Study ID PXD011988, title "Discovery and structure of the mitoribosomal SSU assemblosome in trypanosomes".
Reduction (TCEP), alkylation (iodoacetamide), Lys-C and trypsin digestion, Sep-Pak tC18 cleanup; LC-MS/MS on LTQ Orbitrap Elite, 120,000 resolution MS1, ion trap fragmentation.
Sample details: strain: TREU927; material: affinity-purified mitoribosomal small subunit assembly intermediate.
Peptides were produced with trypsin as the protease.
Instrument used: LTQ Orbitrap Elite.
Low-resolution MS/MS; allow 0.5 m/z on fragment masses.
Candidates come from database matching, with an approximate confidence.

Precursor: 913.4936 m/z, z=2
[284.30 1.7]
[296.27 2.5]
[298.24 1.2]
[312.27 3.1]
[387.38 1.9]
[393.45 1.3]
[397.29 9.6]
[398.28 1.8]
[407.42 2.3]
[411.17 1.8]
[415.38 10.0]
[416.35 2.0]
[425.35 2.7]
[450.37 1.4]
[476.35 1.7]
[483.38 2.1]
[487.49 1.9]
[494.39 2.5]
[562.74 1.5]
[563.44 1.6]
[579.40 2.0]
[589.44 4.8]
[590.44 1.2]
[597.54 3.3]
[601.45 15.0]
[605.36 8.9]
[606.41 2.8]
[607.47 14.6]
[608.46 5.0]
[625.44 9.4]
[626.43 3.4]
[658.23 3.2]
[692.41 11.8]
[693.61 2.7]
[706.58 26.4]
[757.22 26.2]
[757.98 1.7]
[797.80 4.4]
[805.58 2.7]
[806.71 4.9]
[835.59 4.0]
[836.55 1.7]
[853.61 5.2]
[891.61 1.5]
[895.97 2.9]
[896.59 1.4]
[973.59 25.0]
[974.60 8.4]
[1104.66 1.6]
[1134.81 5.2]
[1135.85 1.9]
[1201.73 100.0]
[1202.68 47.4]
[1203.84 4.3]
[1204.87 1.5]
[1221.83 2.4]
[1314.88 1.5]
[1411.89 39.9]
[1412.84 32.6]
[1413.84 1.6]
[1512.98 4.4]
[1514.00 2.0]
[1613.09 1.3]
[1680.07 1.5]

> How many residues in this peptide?
Residues: 17.

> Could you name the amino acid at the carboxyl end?
Lysine (K).

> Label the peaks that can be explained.
407.42 y3 | 605.36 y5 | 692.41 y6 | 805.58 y7 | 973.59 y9 | 1201.73 y11 | 601.45 y11++ | 658.23 y12++ | 1411.89 y13 | 706.58 y13++ | 1512.98 y14 | 757.22 y14++ | 806.71 y15++ | 415.38 b4 | 625.44 b6 | 853.61 b8 | 1134.81 b11 | 1221.83 b12 | 296.27 b3-H2O | 397.29 b4-H2O | 494.39 b5-H2O | 607.47 b6-H2O | 835.59 b8-H2O | 597.54 a6 | 398.28 b4-H2O 13C | 416.35 b4 13C | 606.41 y5 13C | 626.43 b6 13C | 693.61 y6 13C | 836.55 b8-H2O 13C | 974.60 y9 13C | 1135.85 b11 13C | 1202.68 y11 13C | 1412.84 y13 13C | 1514.00 y14 13C

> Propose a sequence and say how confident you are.
LTVTPIPMPALSPTMEK 99%

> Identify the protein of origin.
Dihydrolipoamide acetyltransferase component of pyruvate dehydrogenase complex (Tb10.6k15.3080, Q38AK7), residues 19 to 35.

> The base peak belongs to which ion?
m/z: 1201.73 | Ion: y11 | Description: the last 11 residues (PMPALSPTMEK), charge 1+